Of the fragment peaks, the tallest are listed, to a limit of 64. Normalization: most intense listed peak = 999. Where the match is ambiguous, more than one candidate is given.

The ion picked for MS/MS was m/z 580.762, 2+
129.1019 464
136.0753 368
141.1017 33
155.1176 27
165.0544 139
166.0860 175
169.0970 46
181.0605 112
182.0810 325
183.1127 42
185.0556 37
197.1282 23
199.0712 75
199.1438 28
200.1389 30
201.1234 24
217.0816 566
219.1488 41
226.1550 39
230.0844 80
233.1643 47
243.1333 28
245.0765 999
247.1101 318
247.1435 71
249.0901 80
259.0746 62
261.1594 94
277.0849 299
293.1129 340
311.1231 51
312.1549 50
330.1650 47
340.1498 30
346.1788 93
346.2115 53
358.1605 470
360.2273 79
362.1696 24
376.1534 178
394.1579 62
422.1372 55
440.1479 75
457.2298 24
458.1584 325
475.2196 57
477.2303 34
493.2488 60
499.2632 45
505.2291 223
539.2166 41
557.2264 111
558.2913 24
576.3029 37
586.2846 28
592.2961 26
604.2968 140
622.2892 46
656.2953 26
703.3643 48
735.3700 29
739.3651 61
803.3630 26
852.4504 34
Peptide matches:
1) DELFVVM[Oxidation]EY | almost certain, 99%
Modifications: oxidation on M7; Chemical formula: C53H77N9O18S; Calculated mass: 1159.5107 Da; Explained intensity: 79%; Cleavages seen: 7 of 8; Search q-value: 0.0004; Protein: Serine/threonine-protein kinase PAK 2 (PAK2, Q13177); Residues: 317-325; Taxon: Homo sapiens; Observed mass: 1159.509 Da; Order not shown by the fragments: D1-E2
Interpreted peaks:
136.0753	Imm-Y
182.0810	y1+
199.1438	VV internal
217.0816	a2+
219.1488	FV-CO internal
233.1643	LF-CO internal
243.1333	EL internal
245.0765	b2+
247.1101	VM[Oxidation] internal
247.1435	FV internal
249.0901	M[Oxidation]E-CO internal
259.0746	M[Oxidation]E-H2O internal
261.1594	LF internal
277.0849	M[Oxidation]E internal
293.1129	y2-H2O+
311.1231	y2+
330.1650	a3+
340.1498	b3-H2O+
346.1788	VVM[Oxidation] internal
346.2115	FVV internal
358.1605	b3+
360.2273	LFV internal
376.1534	VM[Oxidation]E internal
394.1579	y3-CH4SO+
440.1479	y3-H2O+
458.1584	y3+
475.2196	VVM[Oxidation]E internal
477.2303	a4+
493.2488	FVVM[Oxidation] internal
505.2291	b4+
539.2166	y4-H2O+
557.2264	y4+
576.3029	a5+
586.2846	b5-H2O+
592.2961	y5-CH4SO+
604.2968	b5+
656.2953	y5+
703.3643	b6+
739.3651	y6-CH4SO+
803.3630	y6+
852.4504	y7-CH4SO+

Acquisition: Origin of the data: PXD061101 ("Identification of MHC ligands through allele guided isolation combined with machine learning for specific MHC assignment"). Biological source: Homo sapiens. Protease: none. Measured on Q Exactive (HCD).